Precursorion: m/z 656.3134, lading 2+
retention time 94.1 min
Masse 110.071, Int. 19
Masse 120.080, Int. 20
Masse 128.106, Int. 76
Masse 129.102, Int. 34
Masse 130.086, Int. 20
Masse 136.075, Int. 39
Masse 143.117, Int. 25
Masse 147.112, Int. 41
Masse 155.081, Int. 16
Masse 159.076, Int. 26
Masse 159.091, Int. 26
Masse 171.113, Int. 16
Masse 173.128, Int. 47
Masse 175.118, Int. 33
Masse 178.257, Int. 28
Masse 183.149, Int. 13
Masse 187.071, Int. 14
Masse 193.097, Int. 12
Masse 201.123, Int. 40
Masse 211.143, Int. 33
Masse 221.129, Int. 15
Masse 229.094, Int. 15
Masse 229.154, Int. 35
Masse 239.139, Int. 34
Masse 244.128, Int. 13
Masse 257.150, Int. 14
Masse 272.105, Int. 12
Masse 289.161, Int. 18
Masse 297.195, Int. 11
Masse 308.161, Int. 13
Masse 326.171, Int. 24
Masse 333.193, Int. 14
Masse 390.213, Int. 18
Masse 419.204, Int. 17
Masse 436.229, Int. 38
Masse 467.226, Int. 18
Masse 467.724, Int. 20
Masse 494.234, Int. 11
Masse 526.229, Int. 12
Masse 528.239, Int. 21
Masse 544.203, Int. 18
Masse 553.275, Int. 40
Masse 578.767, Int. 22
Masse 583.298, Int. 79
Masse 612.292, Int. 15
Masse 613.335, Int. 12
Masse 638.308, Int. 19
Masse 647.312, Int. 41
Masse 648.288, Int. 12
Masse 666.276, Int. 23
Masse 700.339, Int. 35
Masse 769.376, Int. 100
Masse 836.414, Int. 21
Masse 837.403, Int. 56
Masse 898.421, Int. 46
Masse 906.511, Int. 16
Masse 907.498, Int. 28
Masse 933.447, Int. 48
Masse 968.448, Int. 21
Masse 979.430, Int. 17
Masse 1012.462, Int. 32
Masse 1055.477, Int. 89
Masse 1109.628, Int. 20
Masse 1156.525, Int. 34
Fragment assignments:
ion	m/z
H immonium	110.071
F immonium	120.080
a1	128.106
y1-H2O	129.102
y1-NH3	130.086
Y immonium	136.075
y1	147.112
W immonium	159.091
a2	229.154
b2-H2O	239.139
b2	257.150
b3-H2O	326.171
y2	333.193
y3	390.213
y6^2	419.204
y8^2	528.239
y4	553.275
y9^2	578.767
prec-H2O^2	647.312
y5	700.339
y6	837.403
y7	968.448
b8	979.430
y8	1055.477
y9	1156.525
Rank 1: (+42.01)-LTSMHFYGWK, probability 45%; or (+42.01)-ITSMHFYGWK, probability 45%

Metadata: Sample details: organism: Saccharomyces cerevisiae. Protein digestion was performed with trypsin. Frag. method: HCD.